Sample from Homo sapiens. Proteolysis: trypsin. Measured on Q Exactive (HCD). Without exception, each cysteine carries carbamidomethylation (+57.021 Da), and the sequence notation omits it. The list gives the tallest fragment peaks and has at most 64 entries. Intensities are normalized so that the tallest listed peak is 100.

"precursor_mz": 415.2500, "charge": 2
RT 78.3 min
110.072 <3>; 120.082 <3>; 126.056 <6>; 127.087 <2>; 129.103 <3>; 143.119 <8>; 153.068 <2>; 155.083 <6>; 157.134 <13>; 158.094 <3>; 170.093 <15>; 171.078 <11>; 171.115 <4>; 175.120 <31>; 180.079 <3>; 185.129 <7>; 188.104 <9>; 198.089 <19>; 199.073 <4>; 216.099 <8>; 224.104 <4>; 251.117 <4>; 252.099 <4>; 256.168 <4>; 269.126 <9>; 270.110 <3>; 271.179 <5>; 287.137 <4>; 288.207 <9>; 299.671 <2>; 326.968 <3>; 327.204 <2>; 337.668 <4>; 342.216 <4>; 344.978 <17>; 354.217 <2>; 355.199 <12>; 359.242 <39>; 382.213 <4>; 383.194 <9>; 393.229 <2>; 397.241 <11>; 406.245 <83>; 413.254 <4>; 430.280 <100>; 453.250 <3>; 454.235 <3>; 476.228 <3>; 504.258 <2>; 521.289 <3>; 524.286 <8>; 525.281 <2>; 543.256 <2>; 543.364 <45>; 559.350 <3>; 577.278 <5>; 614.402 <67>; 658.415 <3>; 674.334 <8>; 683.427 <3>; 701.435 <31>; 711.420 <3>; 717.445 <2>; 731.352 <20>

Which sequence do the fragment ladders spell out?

With m/z 415.2500 and charge 2+, the precursor has a neutral mass of 828.485 Da.

For the y series, read from the C-terminus and start from water plus a proton (19.018):
y1 175.120: +156.102 = R
y2 288.207: +113.087 = L/I
y3 359.242: +71.035 = A
y4 430.280: +71.038 = A
y5 543.364: +113.084 = L/I
y6 614.402: +71.038 = A
y7 701.435: +87.033 = S
MH+ exceeds the last y ion by 128.06, corresponding to Q

b ladder (N-terminus first), start = proton (1.007):
b2 216.099: +215.092 = possibly N + T, or Q + S
b3 287.137: +71.038 = A

The peptide that matches is QSALAAIR, with a calculated mass of 828.482 Da. Caveat: nothing in these steps tells L from I.

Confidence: confident, 99%
Fragment annotation:
y4 430.280
parent-H2O²⁺ 406.245
y6 614.402
y5 543.364
y3 359.242
y7 701.435
y1 175.120
b2-H2O 198.089
internal AL-CO 157.134
b4-NH3 383.194
y2 288.207
b3-H2O 269.126
a2 188.104
b6-H2O 524.286
b2 216.099
internal AL 185.129
y2-NH3 271.179
b4-H2O 382.213
b2-NH3 199.073
y4-NH3 413.254
b3 287.137
internal ALA 256.168
y3-NH3 342.216
b3-NH3 270.110
y1-NH3 158.094
y7-H2O 683.427
b5-H2O 453.250
b5-NH3 454.235
internal ALAA 327.204